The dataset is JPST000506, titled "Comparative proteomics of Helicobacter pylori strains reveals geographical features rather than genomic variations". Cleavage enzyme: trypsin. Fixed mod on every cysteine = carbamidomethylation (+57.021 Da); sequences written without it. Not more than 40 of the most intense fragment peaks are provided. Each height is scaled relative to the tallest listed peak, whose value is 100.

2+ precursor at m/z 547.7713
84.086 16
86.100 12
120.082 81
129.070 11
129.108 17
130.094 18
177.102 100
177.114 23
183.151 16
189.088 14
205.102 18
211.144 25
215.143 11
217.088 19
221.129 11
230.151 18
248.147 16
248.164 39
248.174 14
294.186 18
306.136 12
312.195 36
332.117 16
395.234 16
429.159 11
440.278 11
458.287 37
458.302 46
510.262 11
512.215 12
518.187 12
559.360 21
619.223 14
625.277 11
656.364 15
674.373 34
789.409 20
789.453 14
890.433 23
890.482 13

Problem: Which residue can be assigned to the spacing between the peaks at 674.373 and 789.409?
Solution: The peaks are 115.036 apart, matching aspartate (D) with residue mass 115.027.

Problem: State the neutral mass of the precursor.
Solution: Computed: 1093.528 Da. Method: (m/z − 1.00728) × 2.

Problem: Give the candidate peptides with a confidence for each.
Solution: GFTDDTPLTK
Confidence in the match: near certain

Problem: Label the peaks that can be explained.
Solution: y2 +TK (248.164) | y4 +PL (458.302) | y6 +DT (674.373) | y7 +D (789.409) | b2 +GF (205.102) | y2-H2O (230.151) | y6-H2O (656.364) | y9-H2O 2+ (510.262) | b5-H2O (518.187) | a2 (177.102) | LT internal (215.143) | TPL-H2O internal (294.186) | TPL internal (312.195) | imm(F) (120.082)

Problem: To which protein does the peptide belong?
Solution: Motility protein B (motB, A0A1A9HCG7, Helicobacter pylori), residues 162 to 171.

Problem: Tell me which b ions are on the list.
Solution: b2.

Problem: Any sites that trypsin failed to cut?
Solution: None.